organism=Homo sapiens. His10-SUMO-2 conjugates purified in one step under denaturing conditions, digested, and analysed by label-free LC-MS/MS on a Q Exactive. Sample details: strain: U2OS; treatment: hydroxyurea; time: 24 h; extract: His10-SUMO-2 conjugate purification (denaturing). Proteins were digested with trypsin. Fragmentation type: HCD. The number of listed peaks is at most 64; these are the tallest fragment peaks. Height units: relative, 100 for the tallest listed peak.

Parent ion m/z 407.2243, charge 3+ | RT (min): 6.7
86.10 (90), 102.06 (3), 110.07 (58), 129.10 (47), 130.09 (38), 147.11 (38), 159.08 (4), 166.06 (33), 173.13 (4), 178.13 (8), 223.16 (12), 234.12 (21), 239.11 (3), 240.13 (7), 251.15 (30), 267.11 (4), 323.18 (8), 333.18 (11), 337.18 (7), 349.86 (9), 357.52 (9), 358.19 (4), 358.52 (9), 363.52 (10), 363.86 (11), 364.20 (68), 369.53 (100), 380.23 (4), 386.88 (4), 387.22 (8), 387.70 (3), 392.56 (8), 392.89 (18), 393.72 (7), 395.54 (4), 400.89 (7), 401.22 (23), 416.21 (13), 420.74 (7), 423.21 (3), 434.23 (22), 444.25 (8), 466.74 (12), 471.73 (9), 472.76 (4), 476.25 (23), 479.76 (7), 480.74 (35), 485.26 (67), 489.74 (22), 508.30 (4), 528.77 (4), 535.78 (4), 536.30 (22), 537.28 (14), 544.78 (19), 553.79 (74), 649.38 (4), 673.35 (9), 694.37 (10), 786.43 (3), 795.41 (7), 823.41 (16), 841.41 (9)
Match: IHERIHTGEK
Reliability: 0.90
Modified residues: none
Molecular formula: C52H86N18O16
Explained intensity: 65%
Observed mass: 1218.651 Da
Order taken from the database: none
Assigned peaks:
147.11,y(1)
333.18,y(3)
434.23,y(4)
420.74,y(7)++
485.26,y(8)++
553.79,y(9)++
369.53,y(9)+++
251.15,b(2)
536.30,b(4)
649.38,b(5)
393.72,b(6)++
444.25,b(7)++
472.76,b(8)++
537.28,b(9)++
129.10,y(1)-H2O
130.09,y(1)-NH3
416.21,y(4)-H2O
476.25,y(8)-H2O++
544.78,y(9)-H2O++
223.16,a(2)
508.30,a(4)
401.22,precursor-H2O+++
159.08,int TG
239.11,int HT
267.11,int HE
423.21,int HER
86.10,L/I immonium
102.06,E immonium
110.07,H immonium